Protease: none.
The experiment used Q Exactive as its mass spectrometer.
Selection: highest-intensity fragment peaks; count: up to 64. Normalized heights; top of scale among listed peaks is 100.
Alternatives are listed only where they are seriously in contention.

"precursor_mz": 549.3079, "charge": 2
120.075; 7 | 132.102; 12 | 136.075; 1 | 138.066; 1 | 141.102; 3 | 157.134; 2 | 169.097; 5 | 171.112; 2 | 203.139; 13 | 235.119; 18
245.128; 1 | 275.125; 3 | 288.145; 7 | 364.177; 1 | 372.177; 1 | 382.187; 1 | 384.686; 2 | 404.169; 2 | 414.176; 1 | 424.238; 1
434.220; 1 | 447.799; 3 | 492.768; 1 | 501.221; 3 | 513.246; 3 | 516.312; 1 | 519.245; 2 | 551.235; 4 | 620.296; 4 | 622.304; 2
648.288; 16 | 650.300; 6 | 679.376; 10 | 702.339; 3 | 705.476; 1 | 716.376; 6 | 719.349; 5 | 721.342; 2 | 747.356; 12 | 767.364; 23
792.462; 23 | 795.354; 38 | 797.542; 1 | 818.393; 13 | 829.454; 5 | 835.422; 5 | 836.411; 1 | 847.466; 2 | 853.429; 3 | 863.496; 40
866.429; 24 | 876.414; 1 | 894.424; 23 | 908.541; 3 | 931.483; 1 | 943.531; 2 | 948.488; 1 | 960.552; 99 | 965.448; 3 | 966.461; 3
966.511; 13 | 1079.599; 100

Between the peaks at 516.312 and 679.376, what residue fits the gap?
A difference of 163.064 is observed; it matches tyrosine (Y), residue mass 163.063.

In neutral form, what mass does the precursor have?
M = (m/z − 1.00728) × 2 = 1096.601 Da.

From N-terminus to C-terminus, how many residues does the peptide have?
The peptide is 9 residues long.

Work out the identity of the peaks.
132.10  y1 +L
516.31  y4 +RDL
679.38  y5 +Y
792.46  y6 +L
863.50  y7 +A
960.55  y8 +P
235.12  b2 +HP
853.43  b7
966.51  b8 +L
943.53  y8-17
288.15  b3-18
835.42  b7-18
836.41  b7-17
716.38  PALYRD internal
136.08  immonium Y

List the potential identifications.
HPALYRDLL - 99%
Another precursor seems to contribute: FPHHEFVAL/2 at m/z 548.78, with y2 203.14, b2 245.13, b3 382.19, b4 519.25, b5 648.29, b6 795.35, b7 894.42